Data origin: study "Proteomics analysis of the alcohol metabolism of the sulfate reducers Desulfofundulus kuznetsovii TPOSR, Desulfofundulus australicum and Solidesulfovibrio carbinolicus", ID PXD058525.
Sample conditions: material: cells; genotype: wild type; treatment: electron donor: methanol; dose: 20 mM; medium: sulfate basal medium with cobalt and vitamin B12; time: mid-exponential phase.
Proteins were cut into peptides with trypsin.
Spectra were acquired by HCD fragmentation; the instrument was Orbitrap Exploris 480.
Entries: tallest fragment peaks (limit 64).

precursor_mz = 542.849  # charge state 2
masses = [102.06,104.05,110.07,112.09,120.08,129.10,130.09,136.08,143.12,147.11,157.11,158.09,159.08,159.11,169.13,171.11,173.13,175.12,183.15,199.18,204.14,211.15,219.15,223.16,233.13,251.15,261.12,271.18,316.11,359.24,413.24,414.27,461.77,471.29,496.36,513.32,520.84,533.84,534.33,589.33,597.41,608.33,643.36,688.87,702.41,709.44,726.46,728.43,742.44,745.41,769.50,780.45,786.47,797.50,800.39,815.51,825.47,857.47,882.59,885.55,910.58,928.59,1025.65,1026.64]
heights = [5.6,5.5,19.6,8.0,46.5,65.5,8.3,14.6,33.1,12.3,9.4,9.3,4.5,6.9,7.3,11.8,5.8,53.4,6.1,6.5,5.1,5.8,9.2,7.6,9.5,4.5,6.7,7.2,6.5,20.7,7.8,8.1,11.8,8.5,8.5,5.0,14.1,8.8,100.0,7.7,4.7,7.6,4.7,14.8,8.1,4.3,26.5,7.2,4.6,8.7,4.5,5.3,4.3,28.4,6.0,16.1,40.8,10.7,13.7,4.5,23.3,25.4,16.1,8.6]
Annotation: y(1) 175.12 | y(3) 359.24 | y(5) 589.33 | y(6) 702.41 | y(7) 815.51 | y(8) 928.59 | b(4) 496.36 | b(5) 597.41 | b(6) 726.46 | b(7) 797.50 | b(8) 910.58 | y(1)-H2O 157.11 | y(1)-NH3 158.09 | y(2)-NH3 271.18 | b(6)-NH3 709.44 | b(7)-NH3 780.45 | a(7) 769.50 | a(8) 882.59 | precursor-H2O^2 533.84 | precursor-NH3^2 534.33 | immonium E 102.06 | immonium R-NH3 112.09
Sequence: RLLITEALR [0.99]
PTMs: none; Elemental formula: C48H89N15O13; Monoisotopic mass: 1083.6764 Da; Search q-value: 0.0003; Protein match: L-aspartate oxidase (nadB, A0A4P6HL14); Protein positions: 259-267; Precursor neutral mass: 1083.683 Da; Order taken from the database: none